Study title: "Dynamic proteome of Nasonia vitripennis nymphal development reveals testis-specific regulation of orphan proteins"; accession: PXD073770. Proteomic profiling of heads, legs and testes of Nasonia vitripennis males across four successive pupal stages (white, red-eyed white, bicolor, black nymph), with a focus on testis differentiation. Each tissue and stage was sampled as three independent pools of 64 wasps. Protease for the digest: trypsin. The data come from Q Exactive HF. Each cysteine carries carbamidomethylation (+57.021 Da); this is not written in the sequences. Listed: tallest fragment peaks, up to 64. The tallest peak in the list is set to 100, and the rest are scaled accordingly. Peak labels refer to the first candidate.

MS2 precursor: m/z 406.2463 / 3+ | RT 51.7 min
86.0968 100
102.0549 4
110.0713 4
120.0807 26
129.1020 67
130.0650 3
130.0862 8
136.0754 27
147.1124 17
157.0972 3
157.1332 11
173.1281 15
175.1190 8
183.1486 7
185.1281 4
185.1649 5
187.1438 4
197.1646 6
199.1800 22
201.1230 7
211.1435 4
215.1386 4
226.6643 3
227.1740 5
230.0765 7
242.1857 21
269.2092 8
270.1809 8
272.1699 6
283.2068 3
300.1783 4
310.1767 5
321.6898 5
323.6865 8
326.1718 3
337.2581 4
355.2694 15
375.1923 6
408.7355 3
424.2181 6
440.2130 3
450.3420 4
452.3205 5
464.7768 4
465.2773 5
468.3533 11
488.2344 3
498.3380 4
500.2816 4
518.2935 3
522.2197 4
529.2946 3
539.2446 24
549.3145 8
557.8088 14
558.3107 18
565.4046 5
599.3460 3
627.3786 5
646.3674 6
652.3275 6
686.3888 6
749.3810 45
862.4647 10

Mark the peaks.
86.10 = immonium L/I | 129.10 = y1-H2O | 130.09 = y1-NH3 | 136.08 = immonium Y | 147.11 = y1 | 183.15 = internal IP-CO | 199.18 = a2 | 211.14 = internal IP | 227.17 = b2 | 230.08 = internal DN | 242.19 = internal LK | 283.21 = b5^2 | 310.18 = y2 | 326.17 = internal PID | 337.26 = b3-H2O | 355.27 = b3 | 375.19 = y6^2 | 424.22 = y3 | 440.21 = internal PIDN | 450.34 = b4-H2O | 452.32 = internal LKIP | 468.35 = b4 | 522.22 = y4-NH3 | 539.24 = y4 | 565.40 = b5 | 652.33 = y5 | 749.38 = y6 | 862.46 = y7

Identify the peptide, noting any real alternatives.
LLKIPIDNYK
Conf.: secure
Other contenders: -